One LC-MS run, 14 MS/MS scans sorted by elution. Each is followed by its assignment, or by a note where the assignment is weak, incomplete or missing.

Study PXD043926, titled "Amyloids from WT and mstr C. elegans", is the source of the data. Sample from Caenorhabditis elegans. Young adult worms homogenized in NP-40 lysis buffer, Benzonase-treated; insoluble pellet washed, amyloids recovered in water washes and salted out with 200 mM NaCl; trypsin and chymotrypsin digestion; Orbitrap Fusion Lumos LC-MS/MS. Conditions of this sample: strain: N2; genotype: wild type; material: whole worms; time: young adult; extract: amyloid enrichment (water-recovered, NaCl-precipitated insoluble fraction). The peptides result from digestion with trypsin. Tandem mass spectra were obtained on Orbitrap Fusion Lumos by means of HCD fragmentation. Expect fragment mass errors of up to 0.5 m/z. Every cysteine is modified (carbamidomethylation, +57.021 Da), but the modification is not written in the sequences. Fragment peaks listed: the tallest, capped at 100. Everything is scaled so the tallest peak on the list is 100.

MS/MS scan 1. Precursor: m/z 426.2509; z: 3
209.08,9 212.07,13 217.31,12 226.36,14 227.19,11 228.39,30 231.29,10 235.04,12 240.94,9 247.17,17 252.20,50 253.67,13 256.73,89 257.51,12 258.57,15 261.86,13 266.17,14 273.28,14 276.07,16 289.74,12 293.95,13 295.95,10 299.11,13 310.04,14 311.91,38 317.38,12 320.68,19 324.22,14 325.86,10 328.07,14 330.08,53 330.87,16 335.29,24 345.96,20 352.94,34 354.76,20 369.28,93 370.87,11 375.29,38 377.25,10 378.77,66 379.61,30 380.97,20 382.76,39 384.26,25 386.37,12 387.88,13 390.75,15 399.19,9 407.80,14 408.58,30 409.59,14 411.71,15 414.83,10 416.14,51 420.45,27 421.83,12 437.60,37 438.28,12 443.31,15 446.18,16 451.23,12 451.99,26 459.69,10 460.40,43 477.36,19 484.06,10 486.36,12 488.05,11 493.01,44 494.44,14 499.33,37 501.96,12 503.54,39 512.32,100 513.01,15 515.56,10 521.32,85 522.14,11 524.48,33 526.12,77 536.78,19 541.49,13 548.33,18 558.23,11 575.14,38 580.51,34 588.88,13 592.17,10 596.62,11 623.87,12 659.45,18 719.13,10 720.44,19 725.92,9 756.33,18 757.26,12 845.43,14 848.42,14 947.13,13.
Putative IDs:
  VRKHPFHVTR	probable
Modifications: none
Matched intensity: 24%
Cleavages seen: 6 of 9
Protein match: Large ribosomal subunit protein uL16 (rpl-10L, Q09533)
Residues: 89-98
Fragment assignments:
- y4^2, 256.73
- y2, 276.07
- y5^2, 330.08
- y3, 375.29
- y6^2, 378.77
- b3, 384.26
- b7^2, 451.99
- y4, 512.32
- b4, 521.32
- b4+i, 522.14
- y5, 659.45
- y6, 756.33

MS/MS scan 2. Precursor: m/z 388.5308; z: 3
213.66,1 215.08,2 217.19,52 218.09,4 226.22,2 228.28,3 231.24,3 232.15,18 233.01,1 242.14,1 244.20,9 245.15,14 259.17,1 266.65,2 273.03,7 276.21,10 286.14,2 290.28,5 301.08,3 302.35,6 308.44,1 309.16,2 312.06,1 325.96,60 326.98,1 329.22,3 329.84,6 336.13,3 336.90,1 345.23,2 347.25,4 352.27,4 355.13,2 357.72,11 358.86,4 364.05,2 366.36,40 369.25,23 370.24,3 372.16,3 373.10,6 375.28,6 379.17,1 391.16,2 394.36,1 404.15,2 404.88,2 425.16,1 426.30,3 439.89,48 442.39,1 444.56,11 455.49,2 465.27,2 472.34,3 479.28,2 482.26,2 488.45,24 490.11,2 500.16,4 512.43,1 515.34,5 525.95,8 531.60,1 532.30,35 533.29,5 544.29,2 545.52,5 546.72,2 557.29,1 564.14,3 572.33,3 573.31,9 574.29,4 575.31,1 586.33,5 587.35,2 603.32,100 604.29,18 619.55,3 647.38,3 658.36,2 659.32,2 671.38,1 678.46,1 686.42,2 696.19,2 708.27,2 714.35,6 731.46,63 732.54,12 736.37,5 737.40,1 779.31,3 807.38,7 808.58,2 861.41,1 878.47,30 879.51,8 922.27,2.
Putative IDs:
  GMPFKAYHGR	probable
Modifications: none
Matched intensity: 67%
Cleavages seen: 7 of 9
Protein match: Large ribosomal subunit protein eL21 (rpl-21, P34334)
Residues: 51-60
Fragment assignments:
- b4^2, 217.19
- y2, 232.15
- y5^2, 302.35
- y8^3, 325.96
- y6^2, 366.36
- y3, 369.25
- y3+i, 370.24
- y7^2, 439.89
- y8^2, 488.45
- y4, 532.30
- y4+i, 533.29
- y5, 603.32
- y5+i, 604.29
- y6, 731.46
- y6+i, 732.54
- y7, 878.47
- y7+i, 879.51

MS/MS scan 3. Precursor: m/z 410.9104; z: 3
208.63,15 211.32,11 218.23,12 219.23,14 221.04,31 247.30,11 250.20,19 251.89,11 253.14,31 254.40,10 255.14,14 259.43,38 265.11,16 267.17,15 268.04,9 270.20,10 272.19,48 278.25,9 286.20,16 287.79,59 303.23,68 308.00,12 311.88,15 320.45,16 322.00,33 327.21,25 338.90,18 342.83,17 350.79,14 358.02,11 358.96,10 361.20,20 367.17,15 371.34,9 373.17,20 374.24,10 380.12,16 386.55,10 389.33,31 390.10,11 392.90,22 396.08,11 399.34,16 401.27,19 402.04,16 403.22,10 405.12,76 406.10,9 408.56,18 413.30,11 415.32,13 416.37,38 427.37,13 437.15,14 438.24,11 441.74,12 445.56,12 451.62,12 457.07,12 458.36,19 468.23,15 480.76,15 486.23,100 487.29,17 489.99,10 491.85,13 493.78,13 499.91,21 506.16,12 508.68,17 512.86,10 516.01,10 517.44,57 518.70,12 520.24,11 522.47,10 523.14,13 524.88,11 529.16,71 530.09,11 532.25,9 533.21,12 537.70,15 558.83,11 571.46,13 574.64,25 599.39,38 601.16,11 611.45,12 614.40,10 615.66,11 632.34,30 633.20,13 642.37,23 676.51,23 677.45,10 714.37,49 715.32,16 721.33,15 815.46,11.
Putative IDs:
  LRSELDTLKR	probable
Modifications: none
Matched intensity: 35%
Cleavages seen: 7 of 9
Fragment assignments:
- b2-17, 253.14
- y4^2, 259.43
- b2, 270.20
- y2, 303.23
- precursor-18^3, 405.12
- y3, 416.37
- b4-18, 468.23
- b4, 486.23
- b4+i, 487.29
- y4, 517.44
- b9^2, 529.16
- b5, 599.39
- y5, 632.34
- y5+i, 633.20
- b6, 714.37
- b6+i, 715.32
- b7, 815.46

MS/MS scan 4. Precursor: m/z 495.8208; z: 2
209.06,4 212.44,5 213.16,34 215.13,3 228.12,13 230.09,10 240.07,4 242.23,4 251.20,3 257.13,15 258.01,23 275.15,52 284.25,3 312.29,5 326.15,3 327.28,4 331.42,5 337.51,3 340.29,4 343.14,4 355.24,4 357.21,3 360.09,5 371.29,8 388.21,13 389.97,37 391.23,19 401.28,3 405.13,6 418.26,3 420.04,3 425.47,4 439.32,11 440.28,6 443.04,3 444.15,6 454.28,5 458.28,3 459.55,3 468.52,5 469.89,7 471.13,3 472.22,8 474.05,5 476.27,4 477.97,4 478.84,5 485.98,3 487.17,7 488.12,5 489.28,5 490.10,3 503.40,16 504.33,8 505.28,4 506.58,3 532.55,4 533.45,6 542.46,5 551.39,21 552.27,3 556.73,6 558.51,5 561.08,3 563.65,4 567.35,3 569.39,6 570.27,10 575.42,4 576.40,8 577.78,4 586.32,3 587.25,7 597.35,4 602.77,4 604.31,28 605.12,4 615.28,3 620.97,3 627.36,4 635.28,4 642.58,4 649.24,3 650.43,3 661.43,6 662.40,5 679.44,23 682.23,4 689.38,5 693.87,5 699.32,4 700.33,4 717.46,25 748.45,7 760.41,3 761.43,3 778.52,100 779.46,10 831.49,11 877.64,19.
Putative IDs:
  LVVQYIKK	probable
Modifications: none
Matched intensity: 42%
Cleavages seen: 6 of 7
Protein match: Large ribosomal subunit protein eL34 (rpl-34, A3QMC5)
Residues: 30-37
Fragment assignments:
- b2, 213.16
- y2-18, 257.13
- y2, 275.15
- a3, 284.25
- b3, 312.29
- y3-17, 371.29
- y3, 388.21
- y6^2, 389.97
- y7^2, 439.32
- y4, 551.39
- y4+i, 552.27
- b5-17, 586.32
- y5, 679.44
- y6, 778.52
- y6+i, 779.46
- y7, 877.64

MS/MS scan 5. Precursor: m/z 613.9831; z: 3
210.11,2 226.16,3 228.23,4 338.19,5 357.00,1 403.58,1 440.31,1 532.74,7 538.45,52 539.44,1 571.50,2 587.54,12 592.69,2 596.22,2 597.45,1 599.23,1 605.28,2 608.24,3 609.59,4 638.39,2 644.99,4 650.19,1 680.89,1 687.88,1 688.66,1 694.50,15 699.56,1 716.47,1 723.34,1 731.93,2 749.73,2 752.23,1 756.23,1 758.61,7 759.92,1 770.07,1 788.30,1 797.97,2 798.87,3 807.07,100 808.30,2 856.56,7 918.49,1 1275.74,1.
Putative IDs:
  KVPQVDGTRFTGSEYR	confident
Modifications: none
Matched intensity: 78%
Cleavages seen: 7 of 15
Protein match: Cytochrome b-c1 complex subunit 1, mitochondrial (ucr-1, P98080)
Residues: 249-264
Fragment assignments:
- b2, 228.23
- y2, 338.19
- y14^3, 538.45
- y15^3, 571.50
- y10^2, 587.54
- precursor-18^3, 608.24
- y11^2, 644.99
- y12^2, 694.50
- y13^2, 758.61
- y14^2, 807.07
- y15^2, 856.56

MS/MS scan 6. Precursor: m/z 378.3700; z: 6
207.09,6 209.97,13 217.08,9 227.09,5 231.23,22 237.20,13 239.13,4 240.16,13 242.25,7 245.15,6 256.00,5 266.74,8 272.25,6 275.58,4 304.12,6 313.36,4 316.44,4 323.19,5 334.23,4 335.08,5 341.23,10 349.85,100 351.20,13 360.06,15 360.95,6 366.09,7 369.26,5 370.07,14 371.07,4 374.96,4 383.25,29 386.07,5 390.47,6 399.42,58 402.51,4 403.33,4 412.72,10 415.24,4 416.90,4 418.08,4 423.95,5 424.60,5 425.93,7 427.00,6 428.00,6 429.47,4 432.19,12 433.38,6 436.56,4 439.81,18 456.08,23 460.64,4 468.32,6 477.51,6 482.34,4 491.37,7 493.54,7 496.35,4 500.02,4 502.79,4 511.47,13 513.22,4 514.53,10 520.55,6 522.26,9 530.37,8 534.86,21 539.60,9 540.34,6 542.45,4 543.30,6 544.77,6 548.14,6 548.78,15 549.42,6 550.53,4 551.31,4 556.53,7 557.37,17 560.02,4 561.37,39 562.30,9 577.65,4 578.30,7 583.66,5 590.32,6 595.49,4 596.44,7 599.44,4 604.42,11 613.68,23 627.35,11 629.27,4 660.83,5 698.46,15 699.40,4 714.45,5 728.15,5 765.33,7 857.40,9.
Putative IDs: unassigned

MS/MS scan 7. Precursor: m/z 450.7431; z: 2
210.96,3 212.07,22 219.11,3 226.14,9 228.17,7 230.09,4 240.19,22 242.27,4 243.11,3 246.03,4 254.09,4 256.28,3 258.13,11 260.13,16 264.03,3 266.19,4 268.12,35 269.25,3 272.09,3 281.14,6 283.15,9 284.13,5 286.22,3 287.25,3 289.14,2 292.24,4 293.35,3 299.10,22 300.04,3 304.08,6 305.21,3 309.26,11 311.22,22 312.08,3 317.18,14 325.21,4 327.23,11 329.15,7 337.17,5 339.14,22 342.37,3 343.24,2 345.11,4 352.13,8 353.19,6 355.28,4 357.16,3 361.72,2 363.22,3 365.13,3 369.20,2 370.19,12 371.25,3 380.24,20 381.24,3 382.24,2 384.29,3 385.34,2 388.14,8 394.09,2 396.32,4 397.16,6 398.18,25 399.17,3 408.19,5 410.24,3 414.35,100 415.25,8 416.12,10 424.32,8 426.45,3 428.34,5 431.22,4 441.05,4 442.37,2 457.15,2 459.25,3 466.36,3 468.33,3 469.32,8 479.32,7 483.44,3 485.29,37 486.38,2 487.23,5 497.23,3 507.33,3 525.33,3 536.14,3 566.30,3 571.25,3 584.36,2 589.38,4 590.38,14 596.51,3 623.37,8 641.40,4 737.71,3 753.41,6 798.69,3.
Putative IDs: none found

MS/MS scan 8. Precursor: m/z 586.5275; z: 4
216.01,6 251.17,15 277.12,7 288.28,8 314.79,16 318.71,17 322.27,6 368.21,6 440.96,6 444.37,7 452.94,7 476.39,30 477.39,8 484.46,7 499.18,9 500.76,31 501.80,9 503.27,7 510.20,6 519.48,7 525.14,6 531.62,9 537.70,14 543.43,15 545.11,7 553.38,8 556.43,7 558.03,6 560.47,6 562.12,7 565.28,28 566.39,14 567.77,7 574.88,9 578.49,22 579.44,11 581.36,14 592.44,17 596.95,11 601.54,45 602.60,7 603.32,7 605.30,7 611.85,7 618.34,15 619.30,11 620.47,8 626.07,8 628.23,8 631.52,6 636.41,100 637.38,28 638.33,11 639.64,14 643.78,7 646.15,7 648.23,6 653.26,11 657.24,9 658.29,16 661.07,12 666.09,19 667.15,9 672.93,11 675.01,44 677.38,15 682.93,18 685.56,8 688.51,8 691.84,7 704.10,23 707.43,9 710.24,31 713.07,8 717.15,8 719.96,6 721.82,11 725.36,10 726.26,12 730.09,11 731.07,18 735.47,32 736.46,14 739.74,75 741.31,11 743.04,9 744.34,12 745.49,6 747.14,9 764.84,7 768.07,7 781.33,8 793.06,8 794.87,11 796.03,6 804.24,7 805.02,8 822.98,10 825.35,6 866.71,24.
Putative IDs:
  LHGNNKSTDYAFEMVCSTLR	confident
Modifications: only the fixed ones
Matched intensity: 31%
Cleavages seen: 8 of 19
Protein match: Hydroxyacid-oxoacid transhydrogenase, mitochondrial (hphd-1, Q9U2M4)
Residues: 33-52
Fragment assignments:
- b2, 251.17
- y2, 288.28
- y4, 476.39
- y4+i, 477.39
- b11^2, 601.54
- y5-18, 618.34
- y5, 636.41
- y5+i, 637.38
- b12^2, 675.01
- y6, 735.47
- y6+i, 736.46
- b13^2, 739.74
- b14^2, 805.02

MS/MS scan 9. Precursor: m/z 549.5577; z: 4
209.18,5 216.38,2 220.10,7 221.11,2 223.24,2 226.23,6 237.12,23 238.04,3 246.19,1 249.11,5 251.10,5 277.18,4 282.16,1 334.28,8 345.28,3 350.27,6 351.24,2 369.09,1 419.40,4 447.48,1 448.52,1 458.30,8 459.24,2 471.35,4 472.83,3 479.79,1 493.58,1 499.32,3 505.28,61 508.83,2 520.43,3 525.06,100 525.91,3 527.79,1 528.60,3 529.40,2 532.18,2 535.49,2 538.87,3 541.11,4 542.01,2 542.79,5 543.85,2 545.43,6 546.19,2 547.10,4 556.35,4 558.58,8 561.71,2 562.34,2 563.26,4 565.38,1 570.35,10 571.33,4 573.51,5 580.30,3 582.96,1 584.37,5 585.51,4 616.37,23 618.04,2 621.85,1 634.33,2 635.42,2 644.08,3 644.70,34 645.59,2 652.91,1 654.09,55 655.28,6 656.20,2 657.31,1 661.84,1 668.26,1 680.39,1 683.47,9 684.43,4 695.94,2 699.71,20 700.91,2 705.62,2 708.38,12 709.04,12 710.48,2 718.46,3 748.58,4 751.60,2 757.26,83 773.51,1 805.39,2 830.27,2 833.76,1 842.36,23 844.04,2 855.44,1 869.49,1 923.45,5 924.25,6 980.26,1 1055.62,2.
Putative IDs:
  VHLYGIPKGDRWSLDLVAR	confident
Modifications: none
Matched intensity: 53%
Cleavages seen: 11 of 18
Protein match: Galectin (lec-4, Q9GNP5)
Residues: 169-187
Fragment assignments:
- a2, 209.18
- b2, 237.12
- y3, 345.28
- b3, 350.27
- b3+i, 351.24
- y4, 458.30
- y4+i, 459.24
- y13^3, 505.28
- y9^2, 558.58
- b5, 570.35
- b5+i, 571.33
- y5, 573.51
- y11^2, 644.70
- y17^3, 654.09
- b6, 683.47
- b6+i, 684.43
- y18^3 or y12-18^2, 699.71
- y12^2, 708.38
- y13^2, 757.26
- y15^2, 842.36
- y16^2, 923.45

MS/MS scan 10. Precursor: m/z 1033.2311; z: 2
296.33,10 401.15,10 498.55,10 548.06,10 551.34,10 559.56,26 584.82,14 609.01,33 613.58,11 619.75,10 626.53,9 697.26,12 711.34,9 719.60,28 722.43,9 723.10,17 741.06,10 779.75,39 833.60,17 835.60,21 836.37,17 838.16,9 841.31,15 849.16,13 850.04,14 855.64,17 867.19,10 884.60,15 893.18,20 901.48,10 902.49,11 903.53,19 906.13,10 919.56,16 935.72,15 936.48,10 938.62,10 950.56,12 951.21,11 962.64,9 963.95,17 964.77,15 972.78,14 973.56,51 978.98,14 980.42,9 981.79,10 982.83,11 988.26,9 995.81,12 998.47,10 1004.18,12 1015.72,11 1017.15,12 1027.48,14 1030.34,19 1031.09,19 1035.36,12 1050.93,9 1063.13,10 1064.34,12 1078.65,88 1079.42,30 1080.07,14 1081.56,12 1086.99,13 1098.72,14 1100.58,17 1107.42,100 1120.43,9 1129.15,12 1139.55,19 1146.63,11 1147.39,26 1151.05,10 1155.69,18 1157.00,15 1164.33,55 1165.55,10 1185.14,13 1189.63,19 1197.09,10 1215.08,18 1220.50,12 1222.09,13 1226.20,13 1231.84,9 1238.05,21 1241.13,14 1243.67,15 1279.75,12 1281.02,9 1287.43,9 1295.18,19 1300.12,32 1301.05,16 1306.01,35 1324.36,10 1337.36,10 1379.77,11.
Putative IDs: unknown

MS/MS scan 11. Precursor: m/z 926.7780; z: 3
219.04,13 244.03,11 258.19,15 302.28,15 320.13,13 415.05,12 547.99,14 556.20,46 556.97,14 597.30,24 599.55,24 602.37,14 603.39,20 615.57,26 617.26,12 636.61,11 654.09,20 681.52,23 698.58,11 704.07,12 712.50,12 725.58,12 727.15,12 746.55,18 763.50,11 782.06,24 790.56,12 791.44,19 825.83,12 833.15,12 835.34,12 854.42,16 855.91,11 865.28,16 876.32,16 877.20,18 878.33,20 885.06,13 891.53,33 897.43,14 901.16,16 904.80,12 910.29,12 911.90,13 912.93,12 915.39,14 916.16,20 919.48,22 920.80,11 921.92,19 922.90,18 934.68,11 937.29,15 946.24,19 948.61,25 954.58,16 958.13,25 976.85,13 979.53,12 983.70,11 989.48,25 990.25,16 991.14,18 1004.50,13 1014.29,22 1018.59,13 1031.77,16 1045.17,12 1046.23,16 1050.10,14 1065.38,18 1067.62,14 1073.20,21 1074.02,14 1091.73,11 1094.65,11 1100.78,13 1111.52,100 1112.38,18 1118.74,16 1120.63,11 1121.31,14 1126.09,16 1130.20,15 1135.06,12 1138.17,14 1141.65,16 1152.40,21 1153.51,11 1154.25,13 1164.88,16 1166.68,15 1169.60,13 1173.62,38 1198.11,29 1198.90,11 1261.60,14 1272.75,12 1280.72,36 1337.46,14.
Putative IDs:
  AFTLSLLRSYANNESPCEQTFSSR	confident
Modifications: only the fixed ones
Matched intensity: 24%
Cleavages seen: 10 of 23
Protein match: Vitellogenin-6 (vit-6, P18948)
Residues: 639-662
Fragment assignments:
- b2, 219.04
- b3, 320.13
- y9^2, 556.20
- y5, 597.30
- y7, 854.42
- precursor-18^3, 920.80
- b9, 989.48
- y8, 1014.29
- b19^2, 1091.73
- y9, 1111.52
- y9+i, 1112.38
- y19^2, 1130.20
- b10, 1152.40
- b10+i, 1153.51
- y20^2, 1173.62
- y22^2, 1280.72

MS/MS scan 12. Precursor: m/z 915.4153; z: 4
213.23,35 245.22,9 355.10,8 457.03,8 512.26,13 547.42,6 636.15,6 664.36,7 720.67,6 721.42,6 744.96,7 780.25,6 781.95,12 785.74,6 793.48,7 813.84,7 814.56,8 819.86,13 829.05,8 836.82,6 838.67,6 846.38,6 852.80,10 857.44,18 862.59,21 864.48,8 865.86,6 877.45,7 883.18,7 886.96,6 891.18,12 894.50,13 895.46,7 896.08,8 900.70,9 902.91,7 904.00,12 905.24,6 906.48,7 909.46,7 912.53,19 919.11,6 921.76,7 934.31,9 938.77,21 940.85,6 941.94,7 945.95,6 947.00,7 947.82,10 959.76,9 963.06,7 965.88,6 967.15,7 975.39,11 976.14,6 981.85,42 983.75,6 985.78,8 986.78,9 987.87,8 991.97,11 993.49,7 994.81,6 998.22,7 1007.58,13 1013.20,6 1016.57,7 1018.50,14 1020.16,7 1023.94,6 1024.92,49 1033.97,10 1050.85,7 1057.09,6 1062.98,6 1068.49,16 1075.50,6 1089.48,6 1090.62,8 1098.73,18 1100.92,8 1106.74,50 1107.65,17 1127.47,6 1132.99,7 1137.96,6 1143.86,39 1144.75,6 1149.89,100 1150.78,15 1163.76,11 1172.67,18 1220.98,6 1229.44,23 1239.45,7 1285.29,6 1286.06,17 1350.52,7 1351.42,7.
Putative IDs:
  VIEDMEENELNFFMKYGELGGESDVRDAYMK	confident
Modifications: none
Matched intensity: 40%
Cleavages seen: 13 of 30
Protein match: NADH dehydrogenase [ubiquinone] 1 beta subcomplex subunit 10 (ndub-10, Q93831)
Residues: 131-161
Fragment assignments:
- b2, 213.23
- y4, 512.26
- y20^3, 781.95
- y21^3, 819.86
- b7, 846.38
- y22^3, 857.44
- y7-18, 864.48
- y23^3, 900.70
- y24^3, 938.77
- y17^2, 959.76
- y25^3, 981.85
- y18^2, 1024.92
- y27^3, 1068.49
- b9, 1089.48
- y19^2, 1098.73
- y28^3, 1106.74
- y29^3, 1149.89
- y21^2, 1229.44
- y22^2, 1286.06

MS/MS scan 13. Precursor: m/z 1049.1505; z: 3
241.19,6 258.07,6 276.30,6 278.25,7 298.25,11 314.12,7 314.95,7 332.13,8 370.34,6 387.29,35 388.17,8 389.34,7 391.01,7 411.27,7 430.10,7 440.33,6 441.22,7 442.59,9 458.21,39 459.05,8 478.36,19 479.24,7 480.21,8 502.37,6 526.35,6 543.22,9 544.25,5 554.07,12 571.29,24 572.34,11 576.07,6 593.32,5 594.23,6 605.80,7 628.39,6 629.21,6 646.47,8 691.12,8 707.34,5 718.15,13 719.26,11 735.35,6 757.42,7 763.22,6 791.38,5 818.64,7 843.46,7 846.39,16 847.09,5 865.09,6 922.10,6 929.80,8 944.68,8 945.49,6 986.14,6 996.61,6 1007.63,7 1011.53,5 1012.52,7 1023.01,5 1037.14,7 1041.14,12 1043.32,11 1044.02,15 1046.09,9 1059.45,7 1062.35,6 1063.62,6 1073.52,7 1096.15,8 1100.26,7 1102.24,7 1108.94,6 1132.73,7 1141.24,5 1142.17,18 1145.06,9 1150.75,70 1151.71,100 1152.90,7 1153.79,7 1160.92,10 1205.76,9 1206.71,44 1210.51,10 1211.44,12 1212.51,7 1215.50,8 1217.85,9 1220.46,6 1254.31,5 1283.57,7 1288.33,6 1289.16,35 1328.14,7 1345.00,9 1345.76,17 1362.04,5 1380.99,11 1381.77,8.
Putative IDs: no confident match

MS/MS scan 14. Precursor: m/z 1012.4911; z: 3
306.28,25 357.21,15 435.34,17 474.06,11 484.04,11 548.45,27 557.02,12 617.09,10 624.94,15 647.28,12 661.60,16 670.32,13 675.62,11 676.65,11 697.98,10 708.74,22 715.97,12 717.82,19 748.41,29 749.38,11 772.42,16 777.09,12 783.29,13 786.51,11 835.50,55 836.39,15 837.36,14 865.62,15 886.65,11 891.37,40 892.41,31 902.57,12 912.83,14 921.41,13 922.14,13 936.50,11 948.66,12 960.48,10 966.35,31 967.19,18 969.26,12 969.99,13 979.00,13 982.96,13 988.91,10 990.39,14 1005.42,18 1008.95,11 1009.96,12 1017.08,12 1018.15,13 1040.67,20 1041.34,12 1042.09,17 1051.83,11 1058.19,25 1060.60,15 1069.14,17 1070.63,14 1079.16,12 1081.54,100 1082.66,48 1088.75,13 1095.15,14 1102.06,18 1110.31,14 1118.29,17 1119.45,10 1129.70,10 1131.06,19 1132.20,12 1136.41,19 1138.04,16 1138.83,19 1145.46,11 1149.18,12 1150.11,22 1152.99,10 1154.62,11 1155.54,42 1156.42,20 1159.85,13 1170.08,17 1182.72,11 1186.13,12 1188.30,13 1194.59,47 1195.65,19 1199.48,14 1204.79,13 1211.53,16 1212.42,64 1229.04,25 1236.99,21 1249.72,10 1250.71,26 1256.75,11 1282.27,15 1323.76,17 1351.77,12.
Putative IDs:
  LKDAQNTYAMLTTFNEIDMSSLIEMR	confident
Modifications: none
Matched intensity: 31%
Cleavages seen: 15 of 25
Protein match: Dihydrolipoyllysine-residue succinyltransferase component of 2-oxoglutarate dehydrogenase complex, mitochondrial (dlst-1, O45148)
Residues: 250-275
Fragment assignments:
- y2, 306.28
- b3, 357.21
- y3, 435.34
- y4, 548.45
- b6, 670.32
- y6, 748.41
- y6+i, 749.38
- y7, 835.50
- y7+i, 836.39
- b16^2, 921.41
- y8, 966.35
- y8+i, 967.19
- b9, 1005.42
- y18^2, 1051.83
- y9, 1081.54
- y9+i, 1082.66
- b21^2, 1188.30
- y10, 1194.59
- y10+i, 1195.65
- b11, 1249.72
- y11, 1323.76